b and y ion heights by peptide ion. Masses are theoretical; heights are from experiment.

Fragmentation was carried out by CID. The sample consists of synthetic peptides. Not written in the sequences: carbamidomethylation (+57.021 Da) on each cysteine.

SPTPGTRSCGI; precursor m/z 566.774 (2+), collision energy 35
185.092 4 b2
189.123 1 y2
286.140 11 b3
347.171 1 y6++
349.154 2 y3
349.185 2 b7++
375.682 2 y7++
383.193 2 b4
424.208 73 y8++
436.186 4 y4
440.214 1 b5
472.716 17 b9++
474.732 90 y9++
501.227 12 b10++
541.262 3 b6
592.287 1 y5
693.335 2 y6
697.363 3 b7
750.356 9 y7
784.395 2 b8
847.409 100 y8
944.425 2 b9
948.457 12 y9
1001.447 1 b10
1045.510 1 y10

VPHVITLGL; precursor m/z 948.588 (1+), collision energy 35
302.207 2 y3
334.187 9 b3
403.255 1 y4
433.256 19 b4
516.339 7 y5
546.340 36 b5
615.408 2 y6
647.388 21 b6
752.466 94 y7
760.472 100 b7
817.493 71 b8
849.519 6 y8

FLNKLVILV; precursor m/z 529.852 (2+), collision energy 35
231.170 21 y2
252.152 1 b4++
261.160 5 b2
342.755 1 y6++
344.254 11 y3
358.229 1 b6++
375.203 2 b3
414.771 17 b7++
443.323 5 y4
456.318 5 y8++
471.313 100 b8++
503.298 4 b4
556.407 1 y5
616.382 3 b5
684.502 2 y6
715.450 21 b6
798.545 13 y7
828.534 56 b7
911.629 1 y8
941.618 16 b8

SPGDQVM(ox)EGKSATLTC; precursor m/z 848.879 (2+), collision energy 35
242.114 1 b3
280.096 46 y2
357.140 19 b4
393.180 17 y3
419.210 1 y8++
485.199 14 b5
494.228 14 y4
523.235 2 b10++
557.249 3 y10++
565.265 5 y5
584.267 38 b6
602.269 5 b12++
652.297 18 y6
652.793 18 b13++
670.813 5 y12++
709.335 27 b14++
728.326 27 y13++
731.303 22 b7
756.837 6 y14++
759.859 69 b15++
780.392 15 y7
805.363 19 y15++
837.413 23 y8
860.345 23 b8
917.367 17 b9
966.456 36 y9
1045.462 42 b10
1113.491 67 y10
1132.494 10 b11
1203.531 52 b12
1212.560 26 y11
1304.579 44 b13
1340.618 14 y12
1417.663 100 b14
1455.645 5 y13
1512.667 7 y14
1518.710 16 b15

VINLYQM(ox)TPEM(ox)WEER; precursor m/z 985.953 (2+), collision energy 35
304.162 9 y2
327.203 14 b3
433.204 13 y3
440.287 11 b4
496.711 1 y7++
547.235 1 y8++
603.350 21 b5
619.283 40 y4
620.752 8 y9++
684.782 6 y10++
731.409 16 b6
766.313 37 y11++
766.319 37 y5
822.855 11 y12++
878.444 42 b7
879.877 48 y13++
895.361 7 y6
979.492 1 b8
992.414 53 y7
1076.544 2 b9
1093.462 100 y8
1205.587 10 b10
1240.497 71 y9
1352.622 33 b11
1368.556 89 y10
1531.619 51 y11
1538.702 12 b12
1644.703 10 y12
1667.744 11 b13
1758.746 3 y13
1796.787 11 b14
1871.830 1 y14

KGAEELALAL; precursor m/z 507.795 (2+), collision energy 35
186.124 1 b2
203.139 18 y2
257.161 1 b3
258.127 1 b5++
314.669 1 b6++
316.223 4 y3
350.187 1 b7++
386.203 1 b4
387.260 3 y4
406.729 13 b8++
442.248 100 b9++
500.344 2 y5
515.246 1 b5
628.330 4 b6
629.387 1 y6
699.367 12 b7
758.429 1 y7
812.451 67 b8
829.467 1 y8
883.488 59 b9
886.488 1 y9

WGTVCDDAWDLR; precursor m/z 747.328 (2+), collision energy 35
244.108 4 b2
288.203 48 y2
345.156 15 b3
388.190 1 y6++
403.230 20 y3
444.224 5 b4
525.719 9 y8++
575.253 2 y9++
589.309 21 y4
604.255 2 b5
625.777 7 y10++
654.288 2 y11++
660.346 23 y5
719.282 8 b6
775.373 22 y6
834.309 8 b7
890.400 31 y7
905.346 3 b8
1050.431 100 y8
1091.425 4 b9
1149.499 26 y9
1206.452 38 b10
1250.547 10 y10
1307.568 9 y11
1319.536 2 b11

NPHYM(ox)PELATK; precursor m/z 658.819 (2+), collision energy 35
212.103 1 b2
248.160 1 y2
281.166 1 y5++
319.198 1 y3
349.162 1 b3
378.660 1 b6++
403.210 1 y7++
432.282 1 y4
443.182 1 b7++
484.742 1 y8++
499.724 1 b8++
512.225 1 b4
535.242 1 b9++
553.271 100 y9++
561.324 1 y5
585.766 1 b10++
601.797 3 y10++
756.313 1 b6
805.412 2 y7
885.356 1 b7
968.476 3 y8
998.440 1 b8
1069.477 1 b9
1105.535 1 y9
1170.525 1 b10

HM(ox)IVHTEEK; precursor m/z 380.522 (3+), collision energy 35
143.054 1 b2++
147.113 26 y1
203.103 3 y3++
249.131 8 b4++
276.155 51 y2
285.102 25 b2
317.660 53 b5++
322.156 22 y5++
368.184 81 b6++
398.186 18 b3
405.198 17 y3
428.232 24 y7++
432.705 71 b7++
497.227 100 b8++
497.254 100 b4
501.750 22 y8++
506.246 99 y4
634.313 5 b5
643.305 10 y5
735.361 1 b6
742.373 1 y6
855.457 1 y7
864.403 1 b7

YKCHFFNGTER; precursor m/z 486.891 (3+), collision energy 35
175.119 7 y1
203.108 1 y3++
231.619 1 y4++
288.640 1 y5++
292.166 8 b2
295.131 8 b4++
304.162 3 y2
362.175 3 y6++
368.665 29 b5++
405.209 7 y3
435.709 14 y7++
442.200 61 b6++
452.196 4 b3
462.231 42 y4
499.221 14 b7++
504.238 8 y8++
527.732 4 b8++
576.274 80 y5
578.256 3 b9++
584.254 100 y9++
589.255 22 b4
642.777 8 b10++
648.301 33 y10++
723.342 38 y6
736.324 7 b5
870.410 13 y7
883.392 2 b6
997.435 1 b7
1007.469 1 y8
1054.456 1 b8
1167.500 1 y9

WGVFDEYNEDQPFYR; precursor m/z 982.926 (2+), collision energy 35
338.182 4 y2
343.176 3 b3
477.719 1 y7++
485.251 3 y3
490.245 2 b4
534.741 1 y8++
582.303 100 y4
605.272 8 b5
616.273 1 y9++
680.794 1 y10++
710.362 43 y5
734.314 5 b6
738.307 2 y11++
811.842 6 y12++
825.389 25 y6
861.376 5 y13++
889.886 1 y14++
897.378 8 b7
954.432 20 y7
1011.421 4 b8
1068.474 44 y8
1140.463 9 b9
1231.538 45 y9
1255.490 30 b10
1360.580 31 y10
1383.549 33 b11
1475.607 29 y11
1480.602 1 b12
1622.676 25 y12
1627.670 4 b13
1721.744 2 y13
1778.766 1 y14
1790.733 6 b14

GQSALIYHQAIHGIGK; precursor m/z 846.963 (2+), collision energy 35
273.119 2 b3
317.218 5 y3
344.156 5 b4
374.240 30 y4
412.243 7 y8++
435.727 2 b8++
457.241 13 b5
480.772 4 y9++
511.299 31 y5
535.275 5 b10++
562.304 4 y10++
570.325 13 b6
618.846 10 y11++
624.383 14 y6
660.346 16 b12++
675.388 14 y12++
688.857 57 b13++
695.420 23 y7
710.907 9 y13++
733.388 8 b7
745.399 49 b14++
754.423 28 y14++
773.910 36 b15++
818.452 5 y15++
823.478 22 y8
870.447 22 b8
960.537 62 y9
998.505 18 b9
1069.542 21 b10
1123.601 100 y10
1182.627 51 b11
1236.685 38 y11
1319.686 33 b12
1349.769 10 y12
1376.707 7 b13
1420.806 3 y13
1489.791 12 b14
1507.838 3 y14
1546.812 1 b15

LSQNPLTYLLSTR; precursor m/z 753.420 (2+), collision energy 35
276.167 4 y2
329.182 1 b3
363.199 31 y3
427.243 1 y7++
443.225 17 b4
476.283 26 y4
483.785 1 y8++
532.311 3 y9++
540.278 2 b5
589.332 26 y10++
589.367 26 y5
653.362 25 b6
696.878 8 y12++
853.478 24 y7
917.473 7 b8
966.562 7 y8
1030.557 11 b9
1063.615 100 y9
1143.641 18 b10
1177.658 31 y10
1230.673 3 b11
1305.716 2 y11
1331.721 1 b12
1392.748 1 y12